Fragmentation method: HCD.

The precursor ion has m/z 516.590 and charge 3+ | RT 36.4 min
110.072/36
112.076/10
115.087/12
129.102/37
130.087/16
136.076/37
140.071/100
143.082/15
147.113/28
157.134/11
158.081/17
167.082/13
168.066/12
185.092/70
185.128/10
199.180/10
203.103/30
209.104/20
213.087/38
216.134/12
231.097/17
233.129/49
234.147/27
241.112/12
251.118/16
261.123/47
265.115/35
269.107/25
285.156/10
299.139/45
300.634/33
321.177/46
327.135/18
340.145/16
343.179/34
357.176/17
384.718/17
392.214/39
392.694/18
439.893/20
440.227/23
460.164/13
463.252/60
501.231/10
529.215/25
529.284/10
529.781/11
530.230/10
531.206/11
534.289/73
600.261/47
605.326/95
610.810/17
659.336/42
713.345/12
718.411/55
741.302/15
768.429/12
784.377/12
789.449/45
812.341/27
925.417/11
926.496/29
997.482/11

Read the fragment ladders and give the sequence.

The precursor at m/z 516.590 with charge 3+ has a neutral mass of 1546.748 Da.

y ions in order from the C-terminus, measured from water plus a proton (19.018):
y1 147.113: +128.095 = K
y2 234.147: +87.034 = S
y3 321.177: +87.030 = S
y4 392.214: +71.037 = A
y5 463.252: +71.038 = A
y6 534.289: +71.037 = A
y7 605.326: +71.037 = A
y8 718.411: +113.085 = L/I
y9 789.449: +71.038 = A
Beyond the last y ion, up to the whole peptide (MH+): 758.31 = an open gap

Sequence with mass gaps: {758.31}ALAAAASSK. L = Leu or Ile.

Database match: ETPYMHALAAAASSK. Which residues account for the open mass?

ETPYMH weighs 758.306, for the gap of 758.31.
Its calculated mass is 1546.745 Da, and the precursor gives 1546.748.

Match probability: 99%
Fragment assignments:
imm. H: 110.072
internal-AA-28: 115.087
y1-18: 129.102
y1-17: 130.087
imm. Y: 136.076
internal-AA: 143.082
y1: 147.113
internal-AL-28: 157.134
internal-AL: 185.128
a2: 203.103
internal-HA: 209.104
b2-18: 213.087
y2-18: 216.134
b2: 231.097
internal-PY-28: 233.129
y2: 234.147
internal-MH-28: 241.112
internal-PY: 261.123
internal-MH: 269.107
internal-AAAA: 285.156
y3: 321.177
internal-MHA: 340.145
y4: 392.214
y13^3: 439.893
y13^3 isotope: 440.227
y5: 463.252
y6: 534.289
internal-PYMHA: 600.261
y7: 605.326
y12^2: 610.810
y13^2: 659.336
internal-PYMHAL: 713.345
y8: 718.411
b6-18: 741.302
y9: 789.449
b7-18: 812.341
b8-18: 925.417